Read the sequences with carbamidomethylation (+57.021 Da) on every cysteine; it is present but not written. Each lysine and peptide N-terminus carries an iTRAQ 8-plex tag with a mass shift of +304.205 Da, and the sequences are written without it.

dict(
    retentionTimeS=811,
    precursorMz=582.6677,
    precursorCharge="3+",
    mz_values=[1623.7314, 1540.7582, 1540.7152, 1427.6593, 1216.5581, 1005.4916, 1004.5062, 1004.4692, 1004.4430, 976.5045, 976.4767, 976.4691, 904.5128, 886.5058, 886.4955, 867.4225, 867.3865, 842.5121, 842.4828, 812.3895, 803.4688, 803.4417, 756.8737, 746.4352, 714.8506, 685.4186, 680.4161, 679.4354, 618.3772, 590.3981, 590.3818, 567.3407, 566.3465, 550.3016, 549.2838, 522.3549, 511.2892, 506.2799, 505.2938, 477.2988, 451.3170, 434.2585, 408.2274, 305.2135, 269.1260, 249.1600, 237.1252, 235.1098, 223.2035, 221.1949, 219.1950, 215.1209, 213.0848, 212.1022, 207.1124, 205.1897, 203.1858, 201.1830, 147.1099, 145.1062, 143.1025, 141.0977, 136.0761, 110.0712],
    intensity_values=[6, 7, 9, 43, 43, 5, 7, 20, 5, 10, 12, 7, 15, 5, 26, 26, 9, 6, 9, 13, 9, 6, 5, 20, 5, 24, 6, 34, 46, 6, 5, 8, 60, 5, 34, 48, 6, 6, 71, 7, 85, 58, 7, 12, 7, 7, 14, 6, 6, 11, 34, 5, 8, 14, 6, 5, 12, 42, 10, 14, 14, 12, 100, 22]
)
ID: EAIQGTYIDK [0.99]
Modified residues: only the fixed ones
Mass error: -0.5 ppm
Share of listed intensity explained: 46%
Cleavages seen: 9 of 9
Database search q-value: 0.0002
Precursor neutral mass: 1744.981 Da
Order not shown by the fragments: none
Ions assigned:
451.32: y1
566.35: y2
679.44: y3
842.48: y4
434.26: b1
505.29: b2
618.38: b3
746.44: b4
803.47: b5
904.51: b6
886.50: b6-18
477.30: a2
590.38: a3
136.08: Imm-Y
305.21: tag ion
Another precursor seems to contribute: EDFGGGHPDPNLTYAK [z=4] - y2 522.35, b2 549.28, y3 685.42, b6 867.42, b9 1216.56, b11 1427.66

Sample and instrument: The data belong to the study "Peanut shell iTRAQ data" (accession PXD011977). Derived from Arachis hypogaea. Sample conditions: run type: fraction series; material: shell; extract: high-pH reversed-phase peptide fraction; itraq channels: mixed treatment conditions. Enzyme: trypsin. Instrument: TripleTOF 5600.